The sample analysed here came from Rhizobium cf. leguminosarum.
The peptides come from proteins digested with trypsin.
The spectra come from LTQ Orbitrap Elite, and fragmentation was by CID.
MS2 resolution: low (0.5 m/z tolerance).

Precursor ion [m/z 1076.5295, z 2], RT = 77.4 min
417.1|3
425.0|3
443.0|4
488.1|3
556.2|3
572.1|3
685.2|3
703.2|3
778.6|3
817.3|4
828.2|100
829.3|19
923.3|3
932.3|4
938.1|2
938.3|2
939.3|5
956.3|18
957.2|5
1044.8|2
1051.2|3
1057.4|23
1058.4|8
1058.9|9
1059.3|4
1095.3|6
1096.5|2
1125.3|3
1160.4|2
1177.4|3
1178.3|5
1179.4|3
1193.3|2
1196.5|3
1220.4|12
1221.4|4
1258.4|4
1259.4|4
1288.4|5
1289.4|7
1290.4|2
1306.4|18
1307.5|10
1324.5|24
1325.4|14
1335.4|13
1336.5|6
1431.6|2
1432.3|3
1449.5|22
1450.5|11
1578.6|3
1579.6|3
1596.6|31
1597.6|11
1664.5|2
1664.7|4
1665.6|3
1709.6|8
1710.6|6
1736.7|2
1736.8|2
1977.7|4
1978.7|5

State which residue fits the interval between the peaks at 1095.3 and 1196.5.
The distance between the peaks is 101.2, which fits the residue mass of threonine (T), 101.0.

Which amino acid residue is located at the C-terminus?
Arginine [R].

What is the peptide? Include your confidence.
IETVIFNDYTQPNEALER
Est. probability: 0.99
Also possible: none in contention

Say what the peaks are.
417.1 y3, 425.0 b4-H2O, 443.0 b4, 488.1 y4, 556.2 b5, 685.2 b6-H2O, 703.2 b6, 817.3 b7, 828.2 y7, 829.3 y7 M+1, 932.3 b8, 938.3 y8-H2O, 939.3 y8-NH3, 956.3 y8, 957.2 y8 M+1, 1057.4 y9, 1058.4 y9 M+1, 1095.3 b9, 1096.5 b9 M+1, 1178.3 b10-H2O, 1196.5 b10, 1220.4 y10, 1221.4 y10 M+1, 1306.4 b11-H2O, 1324.5 b11, 1325.4 b11 M+1, 1335.4 y11, 1336.5 y11 M+1, 1431.6 y12-H2O, 1449.5 y12, 1450.5 y12 M+1, 1578.6 y13-H2O, 1579.6 y13-NH3, 1596.6 y13, 1597.6 y13 M+1, 1664.7 b14, 1665.6 b14 M+1, 1709.6 y14, 1710.6 y14 M+1, 1977.7 b17, 1978.7 b17 M+1

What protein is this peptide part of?
Lipoprotein (A4U53_16785, A0A179BVP2, Rhizobium leguminosarum), residues 71 to 88 (shared; other genes: 14).

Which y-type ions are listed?
y3, y4, y7, y8, y9, y10, y11, y12, y13 and y14.

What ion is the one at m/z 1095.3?
m/z 1095.3 is assigned as b9, that is, the first 9 residues (IETVIFNDY), charge 1+.

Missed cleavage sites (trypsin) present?
Missed cleavages: none.